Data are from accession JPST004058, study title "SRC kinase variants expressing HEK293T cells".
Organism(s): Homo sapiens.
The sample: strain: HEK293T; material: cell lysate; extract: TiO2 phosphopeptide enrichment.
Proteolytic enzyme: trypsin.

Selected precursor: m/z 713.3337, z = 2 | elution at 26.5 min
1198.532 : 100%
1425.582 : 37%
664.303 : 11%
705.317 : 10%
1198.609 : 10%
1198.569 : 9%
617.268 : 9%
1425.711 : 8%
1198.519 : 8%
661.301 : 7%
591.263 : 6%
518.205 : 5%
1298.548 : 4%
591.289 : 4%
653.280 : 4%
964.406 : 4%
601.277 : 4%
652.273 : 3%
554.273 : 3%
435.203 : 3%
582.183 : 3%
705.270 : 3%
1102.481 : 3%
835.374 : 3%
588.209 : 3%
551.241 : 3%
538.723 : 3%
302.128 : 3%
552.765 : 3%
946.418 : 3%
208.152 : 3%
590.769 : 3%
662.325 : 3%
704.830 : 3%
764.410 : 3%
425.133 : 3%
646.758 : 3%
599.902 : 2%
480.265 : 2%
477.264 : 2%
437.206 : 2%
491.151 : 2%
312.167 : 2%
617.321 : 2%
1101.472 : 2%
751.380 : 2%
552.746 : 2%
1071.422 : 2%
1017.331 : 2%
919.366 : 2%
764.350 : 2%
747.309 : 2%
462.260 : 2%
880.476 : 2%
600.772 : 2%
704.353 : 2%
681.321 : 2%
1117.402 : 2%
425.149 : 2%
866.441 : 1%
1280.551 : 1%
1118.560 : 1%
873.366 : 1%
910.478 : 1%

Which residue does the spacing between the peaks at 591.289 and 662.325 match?
The spacing comes out at 71.036. That corresponds to alanine (A), residue mass 71.037.

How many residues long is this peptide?
Residues: 11.

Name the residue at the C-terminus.
Lysine (K).

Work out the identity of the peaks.
mz,ion
518.205,y3
551.241,y8 2+
590.769,y9-H2O 2+
591.263,y9-NH3 2+
591.289,b5
617.268,y4
662.325,b6
747.309,y5-NH3
835.374,y6
946.418,y7-H2O
964.406,y7
1101.472,y8
1198.532,y9

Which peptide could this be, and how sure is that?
{"NIPHEAFVY(ph)QK": 0.99}

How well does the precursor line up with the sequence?
From the calculated m/z, 713.3318, an error of +2.7 ppm follows.

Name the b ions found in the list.
b5 and b6.

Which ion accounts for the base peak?
The ion y9 accounts for m/z 1198.532: the last 9 residues (PHEAFVYQK), charge 1+.